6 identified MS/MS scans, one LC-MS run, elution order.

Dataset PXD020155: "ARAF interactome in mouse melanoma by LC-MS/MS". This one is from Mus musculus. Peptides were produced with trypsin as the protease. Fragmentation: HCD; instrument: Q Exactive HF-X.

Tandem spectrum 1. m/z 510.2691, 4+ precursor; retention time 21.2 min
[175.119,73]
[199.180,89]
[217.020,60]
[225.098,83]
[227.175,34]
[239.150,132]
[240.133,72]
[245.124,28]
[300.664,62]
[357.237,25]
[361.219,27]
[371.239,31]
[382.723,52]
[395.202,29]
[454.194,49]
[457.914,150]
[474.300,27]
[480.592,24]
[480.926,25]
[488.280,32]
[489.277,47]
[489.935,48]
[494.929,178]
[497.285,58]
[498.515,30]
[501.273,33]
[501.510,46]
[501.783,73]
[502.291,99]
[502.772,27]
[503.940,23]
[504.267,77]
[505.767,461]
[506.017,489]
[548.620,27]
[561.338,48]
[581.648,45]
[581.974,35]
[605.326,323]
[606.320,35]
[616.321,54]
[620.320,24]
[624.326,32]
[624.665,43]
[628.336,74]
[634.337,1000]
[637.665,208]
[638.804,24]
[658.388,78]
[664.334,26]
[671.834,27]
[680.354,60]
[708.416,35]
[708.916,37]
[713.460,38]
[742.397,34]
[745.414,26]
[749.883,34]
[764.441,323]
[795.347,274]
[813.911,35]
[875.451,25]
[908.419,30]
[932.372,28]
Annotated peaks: 634.34 = y18^3 | 506.02 = p-NH3^4 | 505.77 = p-H2O^4 | 605.33 = y17^3 | 225.10 = b2 | 658.39 = y6 | 175.12 = y1 | 680.35 = y13^2 | 616.32 = y12^2 | 561.34 = y5 | 581.65 = y16^3 | 813.91 = y15-NH3^2 | 749.88 = y14-NH3^2 | 395.20 = b4 | 245.12 = y2-NH3 | 671.83 = y13-NH3^2 | 548.62 = y15^3 | 361.22 = y3 | 474.30 = y4 | 745.41 = y7 | 638.80 = b12-NH3^2
Best hit: HSAVQRQGSGRESPSLVSR [99%]
Chemical formula: C82H140N32O29 | Bond coverage: 12 of 18

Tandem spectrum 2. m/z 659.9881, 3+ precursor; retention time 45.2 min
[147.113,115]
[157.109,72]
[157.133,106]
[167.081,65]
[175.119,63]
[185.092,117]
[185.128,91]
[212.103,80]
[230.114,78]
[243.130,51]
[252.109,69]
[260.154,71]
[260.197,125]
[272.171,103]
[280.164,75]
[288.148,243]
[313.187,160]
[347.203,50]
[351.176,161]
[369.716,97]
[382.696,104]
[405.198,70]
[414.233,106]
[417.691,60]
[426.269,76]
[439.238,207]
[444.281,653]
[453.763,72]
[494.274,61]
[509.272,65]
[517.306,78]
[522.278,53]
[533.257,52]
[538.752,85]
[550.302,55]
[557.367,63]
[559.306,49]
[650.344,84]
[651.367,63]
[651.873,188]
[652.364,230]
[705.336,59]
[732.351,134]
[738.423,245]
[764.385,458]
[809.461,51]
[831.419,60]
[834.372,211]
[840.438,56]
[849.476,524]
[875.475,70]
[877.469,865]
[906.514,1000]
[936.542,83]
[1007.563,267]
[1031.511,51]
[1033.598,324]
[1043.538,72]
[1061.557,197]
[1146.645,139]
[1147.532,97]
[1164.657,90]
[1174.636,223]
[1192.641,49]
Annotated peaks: 834.37 = b7 | 351.18 = b3 | 732.35 = y6 | 1147.53 = b10 | 538.75 = b9^2 | 405.20 = y3 | 252.11 = b2 | 831.42 = y7 | 417.69 = b7^2 | 705.34 = b6 | 533.26 = y4 | 1031.51 = y9
Best hit: NHVPEQELEAVAQQKEE [90%]
Chemical formula: C83H132N24O32 | Bond coverage: 10 of 16
Looks chimeric with: RMPPPANLPSLK (2+, m/z 660.88): 147.11 = y1 | 260.20 = y2 | 288.15 = b2 | 444.28 = y4 | 557.37 = y5 | 650.34 = b6 | 764.39 = b7 | 877.47 = b8 | 1033.60 = y10 | 1061.56 = b10 | 1174.64 = b11

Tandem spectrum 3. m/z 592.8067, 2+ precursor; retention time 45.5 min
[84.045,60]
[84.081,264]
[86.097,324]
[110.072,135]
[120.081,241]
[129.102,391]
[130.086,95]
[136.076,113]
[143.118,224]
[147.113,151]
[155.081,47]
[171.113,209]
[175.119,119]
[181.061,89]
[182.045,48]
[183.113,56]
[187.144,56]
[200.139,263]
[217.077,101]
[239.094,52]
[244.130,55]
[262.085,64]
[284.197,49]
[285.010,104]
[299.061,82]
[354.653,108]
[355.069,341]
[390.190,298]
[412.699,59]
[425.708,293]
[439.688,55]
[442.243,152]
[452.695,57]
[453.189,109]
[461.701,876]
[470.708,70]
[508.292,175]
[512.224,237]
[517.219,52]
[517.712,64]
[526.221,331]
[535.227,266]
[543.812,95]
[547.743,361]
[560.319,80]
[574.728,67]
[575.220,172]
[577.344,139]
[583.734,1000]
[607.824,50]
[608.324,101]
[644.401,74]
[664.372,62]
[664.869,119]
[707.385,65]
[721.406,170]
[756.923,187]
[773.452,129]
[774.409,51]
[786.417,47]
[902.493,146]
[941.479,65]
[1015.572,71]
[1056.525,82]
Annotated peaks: 86.10 = L/I immonium | 84.08 = K-NH3 immonium | 120.08 = F immonium | 175.12 = y1 | 1056.53 = y9 | 560.32 = y5 | 707.39 = y6 | 941.48 = y8 | 244.13 = b2
Best hit: KDSFFSNIAR [90%]
Chemical formula: C53H81N15O16 | Bond coverage: 5 of 9

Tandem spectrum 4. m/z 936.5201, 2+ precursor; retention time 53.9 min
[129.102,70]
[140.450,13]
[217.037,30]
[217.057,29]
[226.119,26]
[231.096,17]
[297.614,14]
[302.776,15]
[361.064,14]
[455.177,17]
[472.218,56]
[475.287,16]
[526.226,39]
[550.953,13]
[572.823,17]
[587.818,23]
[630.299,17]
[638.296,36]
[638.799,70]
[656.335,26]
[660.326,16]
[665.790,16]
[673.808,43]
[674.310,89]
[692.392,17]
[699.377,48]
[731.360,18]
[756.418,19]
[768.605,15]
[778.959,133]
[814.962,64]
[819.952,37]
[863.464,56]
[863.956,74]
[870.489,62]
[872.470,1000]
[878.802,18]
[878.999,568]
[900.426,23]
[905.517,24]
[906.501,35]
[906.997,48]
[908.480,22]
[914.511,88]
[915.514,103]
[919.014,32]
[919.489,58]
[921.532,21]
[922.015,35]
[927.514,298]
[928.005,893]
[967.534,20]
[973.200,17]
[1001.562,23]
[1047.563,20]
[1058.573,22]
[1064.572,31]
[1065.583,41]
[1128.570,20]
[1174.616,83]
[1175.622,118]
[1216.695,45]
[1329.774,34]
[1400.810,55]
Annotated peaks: 928.01 = p-NH3^2 | 879.00 = y16^2 | 927.51 = p-H2O^2 | 778.96 = y14^2 | 129.10 = y1-H2O | 870.49 = y16-NH3^2 | 863.46 = b16^2 | 472.22 = b4 | 1400.81 = y13 | 699.38 = b13^2 | 1216.70 = y11 | 526.23 = b5-NH3 | 819.95 = b15^2 | 1329.77 = y12 | 656.34 = b6 | 1128.57 = b11 | 692.39 = y13-NH3^2 | 475.29 = y4
Best hit: DAERAISTLNGLRLQSK [99%]
Chemical formula: C78H138N26O27 | Bond coverage: 9 of 16

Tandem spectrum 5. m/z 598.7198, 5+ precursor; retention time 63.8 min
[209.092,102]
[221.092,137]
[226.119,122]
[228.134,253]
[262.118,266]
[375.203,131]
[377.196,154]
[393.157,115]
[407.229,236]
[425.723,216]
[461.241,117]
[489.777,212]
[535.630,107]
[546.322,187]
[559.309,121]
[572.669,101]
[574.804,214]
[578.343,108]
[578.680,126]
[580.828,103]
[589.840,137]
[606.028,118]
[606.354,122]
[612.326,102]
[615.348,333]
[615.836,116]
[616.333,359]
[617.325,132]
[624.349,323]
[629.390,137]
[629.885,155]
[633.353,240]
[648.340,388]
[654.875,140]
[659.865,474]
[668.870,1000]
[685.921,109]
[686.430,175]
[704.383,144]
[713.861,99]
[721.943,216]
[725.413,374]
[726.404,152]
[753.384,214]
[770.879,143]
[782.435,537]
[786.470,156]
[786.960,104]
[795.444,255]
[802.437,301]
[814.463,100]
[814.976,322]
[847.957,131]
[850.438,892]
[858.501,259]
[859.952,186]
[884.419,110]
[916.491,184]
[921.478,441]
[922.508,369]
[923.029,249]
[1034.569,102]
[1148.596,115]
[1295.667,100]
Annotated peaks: 668.87 = b12^2 | 850.44 = y8 | 782.44 = b14^2 | 659.87 = b12-H2O^2 | 921.48 = y9 | 648.34 = y12^2 | 725.41 = b13^2 | 616.33 = y6 | 624.35 = b11-H2O^2 | 262.12 = FN internal | 228.13 = LN internal | 633.35 = b11^2 | 425.72 = y8^2 | 753.38 = y7 | 574.80 = y11^2 | 489.78 = b8^2 | 546.32 = b9^2 | 377.20 = y7^2 | 770.88 = y14^2 | 589.84 = b10^2 | 847.96 = b15^2 | 375.20 = FNI internal | 559.31 = y5 | 461.24 = y9^2 | 393.16 = NMF internal | 1148.60 = y11 | 580.83 = b10-H2O^2 | 1034.57 = y10 | 1295.67 = y12 | 713.86 = y13^2
Best hit: LKNRHSLEISSALNMFNIAPHGPDISK [99%]
Chemical formula: C131H213N39O39S | Bond coverage: 15 of 26

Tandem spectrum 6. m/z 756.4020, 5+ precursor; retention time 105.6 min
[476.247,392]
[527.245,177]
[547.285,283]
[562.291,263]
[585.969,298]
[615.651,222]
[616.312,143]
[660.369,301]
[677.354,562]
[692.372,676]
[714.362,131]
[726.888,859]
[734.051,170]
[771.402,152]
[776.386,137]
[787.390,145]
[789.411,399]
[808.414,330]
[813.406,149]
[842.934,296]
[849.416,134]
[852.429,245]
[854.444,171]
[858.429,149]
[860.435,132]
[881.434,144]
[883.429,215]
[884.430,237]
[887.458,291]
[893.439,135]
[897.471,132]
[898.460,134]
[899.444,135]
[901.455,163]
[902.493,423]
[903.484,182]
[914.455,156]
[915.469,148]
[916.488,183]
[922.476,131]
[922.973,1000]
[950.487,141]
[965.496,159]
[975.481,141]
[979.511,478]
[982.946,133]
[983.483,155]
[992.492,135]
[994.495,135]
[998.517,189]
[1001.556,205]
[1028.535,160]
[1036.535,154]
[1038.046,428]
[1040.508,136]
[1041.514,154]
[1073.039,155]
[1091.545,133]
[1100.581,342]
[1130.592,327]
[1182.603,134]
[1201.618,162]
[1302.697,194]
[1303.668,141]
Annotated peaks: 922.97 = b19^2 | 726.89 = b15^2 | 677.35 = b14^2 | 979.51 = b20^2 | 902.49 = y9 | 789.41 = y8 | 476.25 = y5 | 1100.58 = b22^2 | 808.41 = b16^2 | 1130.59 = y11 | 660.37 = y7 | 842.93 = b17-H2O^2 | 887.46 = b18^2 | 547.29 = y6 | 615.65 = b19^3 | 1001.56 = y10 | 1302.70 = y13 | 854.44 = y16^2 | 734.05 = b22^3 | 965.50 = b9-NH3 | 914.46 = b19-NH3^2 | 771.40 = y8-H2O
Best hit: SRTTSHGRVGATAAVYSAAILEYLTAEVLELAGNASK [90%]
Chemical formula: C164H269N47O55 | Bond coverage: 16 of 36